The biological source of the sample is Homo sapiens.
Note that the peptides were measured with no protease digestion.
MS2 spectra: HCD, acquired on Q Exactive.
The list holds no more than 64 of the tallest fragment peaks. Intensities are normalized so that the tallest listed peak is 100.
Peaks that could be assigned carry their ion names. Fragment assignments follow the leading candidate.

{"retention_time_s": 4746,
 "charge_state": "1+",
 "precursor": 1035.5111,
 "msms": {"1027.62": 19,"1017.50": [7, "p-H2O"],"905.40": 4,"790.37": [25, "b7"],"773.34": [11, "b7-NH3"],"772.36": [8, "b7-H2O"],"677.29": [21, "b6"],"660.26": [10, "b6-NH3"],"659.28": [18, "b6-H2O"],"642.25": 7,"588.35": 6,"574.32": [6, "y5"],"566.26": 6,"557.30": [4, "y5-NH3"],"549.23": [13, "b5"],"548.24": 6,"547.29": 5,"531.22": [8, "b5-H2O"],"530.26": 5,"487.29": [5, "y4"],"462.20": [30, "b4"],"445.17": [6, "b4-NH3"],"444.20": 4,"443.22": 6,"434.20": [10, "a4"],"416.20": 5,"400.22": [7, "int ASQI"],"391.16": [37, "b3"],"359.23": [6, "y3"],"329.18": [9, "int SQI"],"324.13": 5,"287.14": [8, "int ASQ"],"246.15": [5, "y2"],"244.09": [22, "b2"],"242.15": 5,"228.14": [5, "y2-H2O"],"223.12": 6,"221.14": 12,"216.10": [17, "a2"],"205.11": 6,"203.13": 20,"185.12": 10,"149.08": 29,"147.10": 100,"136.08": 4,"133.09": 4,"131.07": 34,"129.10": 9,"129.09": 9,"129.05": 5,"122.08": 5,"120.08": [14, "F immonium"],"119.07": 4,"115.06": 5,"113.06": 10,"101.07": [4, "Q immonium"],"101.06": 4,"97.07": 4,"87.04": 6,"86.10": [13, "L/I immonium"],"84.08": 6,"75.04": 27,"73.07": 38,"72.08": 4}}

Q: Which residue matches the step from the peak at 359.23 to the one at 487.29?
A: Gap: 128.06 | Match: glutamine (Q) | Residue mass: 128.06

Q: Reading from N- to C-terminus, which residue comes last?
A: Residue: leucine or isoleucine (L/I).

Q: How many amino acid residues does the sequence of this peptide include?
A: Peptide length = 9 residues.

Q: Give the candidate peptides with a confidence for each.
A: NEFASQINL, 99%

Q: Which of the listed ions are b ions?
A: b2, b3, b4, b5, b6 and b7.

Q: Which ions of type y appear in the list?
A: y2, y3, y4 and y5.

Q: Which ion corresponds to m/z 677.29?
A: mz=677.29; ion=b6; description=the first 6 residues (NEFASQ), charge 1+